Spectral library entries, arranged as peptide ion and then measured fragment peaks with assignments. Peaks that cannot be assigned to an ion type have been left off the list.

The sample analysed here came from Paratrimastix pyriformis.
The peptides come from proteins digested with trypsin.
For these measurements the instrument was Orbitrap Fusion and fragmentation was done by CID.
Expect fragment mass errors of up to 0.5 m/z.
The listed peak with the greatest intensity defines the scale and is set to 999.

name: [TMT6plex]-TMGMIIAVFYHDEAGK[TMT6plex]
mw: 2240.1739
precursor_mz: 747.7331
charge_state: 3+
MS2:
885.46 [999] <y6>
633.39 [885] <y4>
869.50 [806] <b13^2>
504.36 [772] <y3>
763.44 [732] <b5>
443.29 [619] <y6^2>
905.12 [613] <b14^2>
433.37 [607] <y2>
947.49 [585] <b7>
647.78 [558] <y9^2>
1046.71 [541] <b8>
1195.71 [480] <y8>
805.21 [473] <b12^2>
1193.83 [433] <b9>
523.78 [427] <b8^2>
1048.58 [379] <y7>
1356.87 [375] <b10>
933.51 [294] <b15^2>
876.42 [288] <b6>
615.32 [287] <y4-H2O>
376.31 [267] <y1>
598.39 [255] <y8^2>
//
Reliability: high, 99%

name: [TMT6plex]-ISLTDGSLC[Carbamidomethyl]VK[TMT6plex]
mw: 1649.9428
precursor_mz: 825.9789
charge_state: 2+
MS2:
892.63 [999] <y6>
759.44 [877] <b5>
817.04 [356] <prec-H2O^2>
1308.89 [331] <y10>
1108.70 [237] <y8>
376.32 [183] <y1>
635.43 [163] <y3>
1007.63 [142] <y7>
343.31 [133] <b1>
1275.81 [133] <b10>
1176.75 [110] <b9>
543.46 [109] <b3>
430.33 [106] <b2>
748.48 [100] <y4>
903.51 [97] <b7>
1016.63 [93] <b8>
644.38 [89] <b4>
475.37 [79] <y2>
1221.80 [75] <y9>
315.43 [71] <a1>
760.57 [70] <b5 iso1>
1309.96 [67] <y10 iso1>
525.33 [43] <b3-H2O>
515.36 [39] <a3>
835.58 [33] <y5>
998.56 [29] <b8-H2O>
//
Reliability: high, 99%

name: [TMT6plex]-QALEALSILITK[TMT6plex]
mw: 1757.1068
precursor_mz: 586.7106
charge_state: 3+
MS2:
692.33 [999] <b11^2>
519.60 [633] <b8-H2O^2>
641.72 [551] <b10^2>
376.35 [528] <y1>
477.32 [306] <y2>
528.36 [129] <b8^2>
377.35 [98] <y1 iso1>
478.41 [74] <y2 iso1>
703.43 [67] <y4>
471.91 [44] <b7^2>
572.42 [43] <y3-H2O>
428.48 [40] <b6^2>
704.42 [38] <y4 iso1>
924.61 [30] <b7-H2O>
855.58 [19] <b6>
942.63 [14] <b7>
1055.69 [12] <b8>
//
Reliability: high, 99%

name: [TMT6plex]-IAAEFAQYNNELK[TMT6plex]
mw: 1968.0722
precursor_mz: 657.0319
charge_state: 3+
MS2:
740.94 [999] <b11^2>
489.32 [646] <y2>
376.34 [603] <y1>
732.44 [440] <y4>
960.62 [344] <b7>
562.19 [304] <b8^2>
797.41 [286] <b12^2>
416.78 [208] <b6^2>
618.46 [190] <y3>
832.49 [181] <b6>
846.51 [180] <y5>
676.37 [177] <b10^2>
761.46 [168] <b5>
505.30 [133] <y6^2>
829.48 [116] <y5-NH3>
614.28 [109] <b4>
569.33 [108] <y7^2>
480.82 [101] <b7^2>
1123.69 [96] <b8>
1009.71 [90] <y6>
490.34 [85] <y2 iso1>
381.26 [84] <b5^2>
961.67 [71] <b7 iso1>
//
Reliability: high, 99%

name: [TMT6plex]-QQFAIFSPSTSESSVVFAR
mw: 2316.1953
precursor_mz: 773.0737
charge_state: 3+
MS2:
963.37 [999] <b16^2>
492.32 [751] <y4>
1051.63 [702] <b7>
817.50 [697] <b5>
393.28 [570] <y3>
1266.78 [491] <y12>
633.73 [464] <y12^2>
704.48 [463] <b4>
677.58 [462] <y13^2>
1052.69 [422] <b7 iso1>
818.44 [317] <b5 iso1>
765.39 [316] <y7>
1267.75 [311] <y12 iso1>
904.43 [285] <b15-H2O^2>
591.35 [231] <y5>
820.68 [222] <b13^2>
409.34 [217] <b5^2>
981.47 [214] <y9>
894.43 [211] <y8>
766.48 [174] <y7 iso1>
625.01 [165] <y12-H2O^2>
493.31 [144] <y4 iso1>
//
Reliability: high, 99%